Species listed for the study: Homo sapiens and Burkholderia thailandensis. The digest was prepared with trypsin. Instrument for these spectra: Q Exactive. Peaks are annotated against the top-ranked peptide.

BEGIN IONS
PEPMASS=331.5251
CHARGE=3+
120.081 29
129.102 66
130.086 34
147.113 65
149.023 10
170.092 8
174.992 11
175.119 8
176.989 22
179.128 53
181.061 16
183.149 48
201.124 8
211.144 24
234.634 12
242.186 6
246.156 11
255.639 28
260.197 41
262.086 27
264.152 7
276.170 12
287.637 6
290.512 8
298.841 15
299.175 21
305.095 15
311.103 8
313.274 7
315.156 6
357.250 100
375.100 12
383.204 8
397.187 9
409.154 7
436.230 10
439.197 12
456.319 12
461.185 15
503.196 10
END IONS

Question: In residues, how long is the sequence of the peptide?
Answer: It contains 8 residues.

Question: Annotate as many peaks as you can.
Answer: y1 = 147.113, y2 = 260.197, y3 = 357.250, y3^2 = 179.128, y4 = 456.319, b2 = 262.086, b3 = 409.154, y1-H2O = 129.102, y1-NH3 = 130.086, y2-H2O = 242.186, PL-CO internal = 183.149, PL internal = 211.144, FK internal = 276.170, imm(F) = 120.081

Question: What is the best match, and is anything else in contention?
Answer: NM[Oxidation]FKVPLK
Confidence: near certain, 99%

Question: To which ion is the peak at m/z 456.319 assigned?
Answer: The identity of the m/z 456.319 peak is y4: the last 4 residues (VPLK), charge 1+.